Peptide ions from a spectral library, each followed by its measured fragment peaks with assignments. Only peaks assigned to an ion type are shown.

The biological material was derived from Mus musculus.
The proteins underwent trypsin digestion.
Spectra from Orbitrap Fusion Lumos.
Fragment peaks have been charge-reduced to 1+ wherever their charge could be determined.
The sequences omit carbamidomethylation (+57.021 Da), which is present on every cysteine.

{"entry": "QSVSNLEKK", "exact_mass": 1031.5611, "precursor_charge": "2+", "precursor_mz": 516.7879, "ions": [[129.102, 12, "y1-H2O"], [130.086, 3, "y1-NH3"], [147.113, 9, "y1"], [216.097, 5, "b2"], [275.207, 14, "y2"], [297.155, 3, "b3-H2O"], [404.250, 3, "y3"], [452.757, 4, "y8^2+"], [507.782, 100, "p-H2O^2+"], [612.299, 5, "b6-NH3"], [631.373, 4, "y5"], [701.381, 4, "y6-NH3"], [718.408, 21, "y6"], [740.355, 11, "b7-H2O"], [817.477, 16, "y7"], [868.450, 4, "b8-H2O"], [904.510, 7, "y8"]]}
Confidence: confident, 99%

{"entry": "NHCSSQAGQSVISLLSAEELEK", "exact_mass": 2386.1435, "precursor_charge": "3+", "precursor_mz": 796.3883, "ions": [[129.102, 7, "y1-H2O"], [147.112, 6, "y1"], [201.122, 9, "IS internal"], [518.281, 8, "y4"], [647.326, 14, "y5"], [714.260, 9, "b6"], [718.362, 29, "y6"], [785.295, 23, "b7"], [805.392, 98, "y7"], [842.318, 13, "b8"], [918.476, 90, "y8"], [970.376, 28, "b9"], [1031.557, 39, "y9"], [1039.397, 88, "b10-H2O"], [1057.408, 52, "b10"], [1118.591, 100, "y10"], [1138.465, 59, "b11-H2O"], [1156.477, 38, "b11"], [1231.676, 92, "y11"], [1269.559, 21, "b12"], [1338.582, 34, "b13-H2O"], [1356.594, 17, "b13"], [1451.664, 13, "b14-H2O"]]}
Confidence: confident, 99%